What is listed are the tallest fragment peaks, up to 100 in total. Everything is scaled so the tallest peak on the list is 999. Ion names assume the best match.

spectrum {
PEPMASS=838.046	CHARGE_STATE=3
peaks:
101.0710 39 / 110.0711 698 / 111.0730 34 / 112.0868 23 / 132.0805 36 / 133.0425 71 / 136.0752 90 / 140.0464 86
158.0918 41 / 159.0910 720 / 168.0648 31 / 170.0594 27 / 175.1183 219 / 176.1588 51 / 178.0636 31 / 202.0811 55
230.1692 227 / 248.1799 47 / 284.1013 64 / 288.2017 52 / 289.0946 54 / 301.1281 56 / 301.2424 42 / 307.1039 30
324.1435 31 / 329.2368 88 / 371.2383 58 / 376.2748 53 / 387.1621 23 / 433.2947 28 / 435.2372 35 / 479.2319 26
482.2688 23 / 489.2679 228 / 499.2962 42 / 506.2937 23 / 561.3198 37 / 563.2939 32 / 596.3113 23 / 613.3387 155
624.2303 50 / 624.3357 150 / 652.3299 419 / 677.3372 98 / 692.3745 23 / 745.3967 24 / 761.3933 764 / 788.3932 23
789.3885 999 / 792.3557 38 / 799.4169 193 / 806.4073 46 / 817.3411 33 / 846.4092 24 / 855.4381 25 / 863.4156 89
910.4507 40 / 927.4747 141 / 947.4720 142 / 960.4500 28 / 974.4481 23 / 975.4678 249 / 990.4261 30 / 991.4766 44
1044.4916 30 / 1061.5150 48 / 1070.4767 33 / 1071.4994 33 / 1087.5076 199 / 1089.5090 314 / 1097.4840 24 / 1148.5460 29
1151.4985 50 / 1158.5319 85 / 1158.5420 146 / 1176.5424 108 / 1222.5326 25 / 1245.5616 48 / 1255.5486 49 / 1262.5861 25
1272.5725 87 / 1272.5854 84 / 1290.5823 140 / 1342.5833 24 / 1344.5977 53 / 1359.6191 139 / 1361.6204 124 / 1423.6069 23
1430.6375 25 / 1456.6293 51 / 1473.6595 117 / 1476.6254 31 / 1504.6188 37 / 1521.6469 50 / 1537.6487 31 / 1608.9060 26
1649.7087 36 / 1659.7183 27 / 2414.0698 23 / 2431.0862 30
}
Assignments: [(175.1183, "y1"), (288.2017, "y2"), (435.2372, "y3"), (563.2939, "y4"), (677.3372, "y5"), (863.4156, "y6"), (991.4766, "y7"), (1151.4985, "y8"), (1222.5326, "y9"), (1423.6069, "y11"), (1537.6487, "y12"), (329.2368, "b1"), (489.2679, "b2"), (652.3299, "b3"), (789.3885, "b4"), (975.4678, "b5"), (1089.5090, "b6"), (1176.5424, "b7"), (1290.5823, "b8"), (1361.6204, "b9"), (1521.6469, "b10"), (1649.7087, "b11"), (158.0918, "y1-NH3"), (371.2383, "y3-CH4SO"), (499.2962, "y4-CH4SO"), (613.3387, "y5-CH4SO"), (799.4169, "y6-CH4SO"), (927.4747, "y7-CH4SO"), (974.4481, "y7-NH3"), (1087.5076, "y8-CH4SO"), (1158.5420, "y9-CH4SO"), (1272.5854, "y10-CH4SO"), (1359.6191, "y11-CH4SO"), (1473.6595, "y12-CH4SO"), (479.2319, "b5-H2O^2"), (1071.4994, "b6-H2O"), (1158.5319, "b7-H2O"), (1272.5725, "b8-H2O"), (1344.5977, "b9-NH3"), (1504.6188, "b10-NH3"), (301.2424, "a1"), (624.3357, "a3"), (761.3933, "a4"), (947.4720, "a5"), (1061.5150, "a6"), (1148.5460, "a7"), (1262.5861, "a8"), (202.0811, "NS internal"), (289.0946, "C[Carbamidomethyl]Q internal"), (301.1281, "YH internal"), (324.1435, "HW internal"), (387.1621, "NSNA internal"), (101.0710, "immonium Q"), (110.0711, "immonium H"), (112.0868, "immonium R-NH3"), (133.0425, "immonium C(cam)"), (136.0752, "immonium Y"), (159.0910, "immonium W"), (230.1692, "tag ion"), (111.0730, "immonium H iso1")]
Proposed sequence: [TMT6plex]-VC[Carbamidomethyl]YHWNSNAC[Carbamidomethyl]QWNQM[Oxidation]IR
Confidence: high
Chemical formula: C105[13C]4H159N32[15N]O30S3
Bonds covered: 16 of 16
Protein: UMOD/GP2/OIT3-like D8C domain-containing protein (NEMVEDRAFT_v1g9145, A7T741)
Protein positions: 35-51
Protein's organism: Nematostella vectensis
Observed mass: 2511.116 Da
Residues the ladder does not order: none

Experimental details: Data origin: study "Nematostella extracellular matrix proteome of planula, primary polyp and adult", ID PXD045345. Sample from Nematostella vectensis. Recorded for this sample: material: decellularized mesoglea (extracellular matrix). Proteins were cut into peptides with trypsin. Note that the instrument was Q Exactive.